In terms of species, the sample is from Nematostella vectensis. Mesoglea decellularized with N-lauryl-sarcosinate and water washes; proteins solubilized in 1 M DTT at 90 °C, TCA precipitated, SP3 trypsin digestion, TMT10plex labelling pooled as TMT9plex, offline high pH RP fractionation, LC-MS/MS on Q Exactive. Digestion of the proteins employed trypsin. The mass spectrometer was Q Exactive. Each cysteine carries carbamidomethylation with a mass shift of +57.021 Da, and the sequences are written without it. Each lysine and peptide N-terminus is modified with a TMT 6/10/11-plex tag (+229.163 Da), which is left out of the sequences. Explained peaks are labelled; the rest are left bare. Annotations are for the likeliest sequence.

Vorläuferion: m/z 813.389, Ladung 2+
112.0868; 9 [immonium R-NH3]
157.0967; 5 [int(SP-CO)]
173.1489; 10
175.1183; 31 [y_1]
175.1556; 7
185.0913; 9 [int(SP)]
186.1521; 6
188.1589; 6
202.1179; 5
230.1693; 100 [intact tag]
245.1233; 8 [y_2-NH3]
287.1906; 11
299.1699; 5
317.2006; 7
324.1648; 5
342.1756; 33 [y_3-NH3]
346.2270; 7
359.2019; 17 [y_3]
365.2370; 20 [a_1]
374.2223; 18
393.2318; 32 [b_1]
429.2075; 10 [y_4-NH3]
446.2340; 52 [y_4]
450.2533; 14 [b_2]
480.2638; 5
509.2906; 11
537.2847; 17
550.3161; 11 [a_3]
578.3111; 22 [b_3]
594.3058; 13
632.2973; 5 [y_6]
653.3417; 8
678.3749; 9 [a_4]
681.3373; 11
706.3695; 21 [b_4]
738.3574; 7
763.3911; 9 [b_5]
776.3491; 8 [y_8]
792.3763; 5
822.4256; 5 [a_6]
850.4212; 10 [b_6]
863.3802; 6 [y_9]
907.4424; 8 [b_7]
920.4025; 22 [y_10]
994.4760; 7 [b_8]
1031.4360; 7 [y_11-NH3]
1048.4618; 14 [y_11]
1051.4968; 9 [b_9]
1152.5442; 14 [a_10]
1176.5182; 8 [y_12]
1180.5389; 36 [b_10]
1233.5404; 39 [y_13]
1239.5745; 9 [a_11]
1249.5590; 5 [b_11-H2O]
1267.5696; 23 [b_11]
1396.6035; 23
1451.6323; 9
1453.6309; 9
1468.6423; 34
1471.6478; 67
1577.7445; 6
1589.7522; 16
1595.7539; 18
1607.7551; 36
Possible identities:
1) YGQQGSGSGQ[+0.9840]SPSR 99%
Modifications: deamidation on Q10; Share of listed intensity explained: 63%; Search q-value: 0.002; Protein match: Hornerin (HRNR, Q86YZ3); Organism: Homo sapiens; Order not fixed by the main ion series: P12-S13